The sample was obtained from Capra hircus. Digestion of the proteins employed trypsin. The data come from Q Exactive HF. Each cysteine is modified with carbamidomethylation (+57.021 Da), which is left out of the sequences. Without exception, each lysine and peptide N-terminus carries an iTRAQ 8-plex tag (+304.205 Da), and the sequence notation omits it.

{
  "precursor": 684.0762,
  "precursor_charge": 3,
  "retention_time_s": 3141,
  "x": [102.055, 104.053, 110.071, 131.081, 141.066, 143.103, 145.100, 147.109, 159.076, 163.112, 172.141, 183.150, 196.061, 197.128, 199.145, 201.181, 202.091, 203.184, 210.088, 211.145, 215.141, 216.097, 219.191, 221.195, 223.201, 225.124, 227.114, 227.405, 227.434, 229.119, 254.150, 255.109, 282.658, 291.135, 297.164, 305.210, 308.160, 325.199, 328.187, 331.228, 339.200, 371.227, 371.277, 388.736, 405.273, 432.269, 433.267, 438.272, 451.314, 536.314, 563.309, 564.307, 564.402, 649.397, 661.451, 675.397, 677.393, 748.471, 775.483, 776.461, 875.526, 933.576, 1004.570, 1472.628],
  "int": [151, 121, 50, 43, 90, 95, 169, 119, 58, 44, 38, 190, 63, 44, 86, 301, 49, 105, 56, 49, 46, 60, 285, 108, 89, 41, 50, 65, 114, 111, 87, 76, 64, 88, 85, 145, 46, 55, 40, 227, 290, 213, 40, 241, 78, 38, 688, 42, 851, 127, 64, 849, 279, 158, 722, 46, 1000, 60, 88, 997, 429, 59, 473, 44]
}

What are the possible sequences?
QMIVVELGTNPLK (99%)

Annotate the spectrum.
451.314 y1, 564.402 y2, 661.451 y3, 331.228 y3^2+, 775.483 y4, 433.267 b1, 564.307 b2, 677.393 b3, 776.461 b4, 875.526 b5, 1004.570 b6, 405.273 a1, 536.314 a2, 649.397 a3, 131.081 internal GT-CO, 141.066 internal GT-H2O, 159.076 internal GT, 216.097 internal TN, 229.119 internal VE, 328.187 internal VVE, 102.055 Imm-E, 104.053 Imm-M, 305.210 cleaved tag

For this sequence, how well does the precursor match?
The calculated m/z is 684.0779, so the error is -2.4 ppm.

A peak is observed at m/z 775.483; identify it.
At m/z 775.483 the ion is y4, which denotes the last 4 residues (NPLK), charge 1+.